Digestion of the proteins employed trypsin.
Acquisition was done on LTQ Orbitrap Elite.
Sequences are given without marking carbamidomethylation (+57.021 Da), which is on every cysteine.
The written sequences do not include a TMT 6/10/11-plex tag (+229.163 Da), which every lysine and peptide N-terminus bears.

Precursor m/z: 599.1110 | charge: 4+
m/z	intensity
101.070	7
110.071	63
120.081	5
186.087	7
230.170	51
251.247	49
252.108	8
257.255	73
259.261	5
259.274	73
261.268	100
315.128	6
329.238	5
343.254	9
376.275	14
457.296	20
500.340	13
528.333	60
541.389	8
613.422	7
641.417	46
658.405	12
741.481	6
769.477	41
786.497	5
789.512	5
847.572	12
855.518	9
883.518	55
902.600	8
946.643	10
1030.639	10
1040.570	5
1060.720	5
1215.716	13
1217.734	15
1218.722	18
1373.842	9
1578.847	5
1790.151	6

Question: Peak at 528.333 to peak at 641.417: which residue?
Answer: Difference 113.084, in line with leucine or isoleucine (L/I) (residue mass 113.084).

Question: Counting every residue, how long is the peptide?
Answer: Residues: 15.

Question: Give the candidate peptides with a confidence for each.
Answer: LNAIQNHGQEIVNKK
Confidence in the match: very strong, 99%

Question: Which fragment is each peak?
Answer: immonium Q = 101.070; immonium H = 110.071; internal-NA = 186.087; cleaved tag = 230.170; internal-NH = 252.108; internal-GQE = 315.128; b(1) = 343.254; y(1) = 376.275; b(2) = 457.296; a(3) = 500.340; b(3) = 528.333; a(4) = 613.422; b(4) = 641.417; a(5) = 741.481; b(5) = 769.477; y(3) = 847.572; a(6) = 855.518; b(6) = 883.518; y(4) = 946.643; y(8) = 1373.842

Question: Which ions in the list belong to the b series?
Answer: b1, b2, b3, b4, b5 and b6.

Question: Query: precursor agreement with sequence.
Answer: The mass error is -0.4 ppm, as the calculated m/z is 599.1113.

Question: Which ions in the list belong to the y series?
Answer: y1, y3, y4 and y8.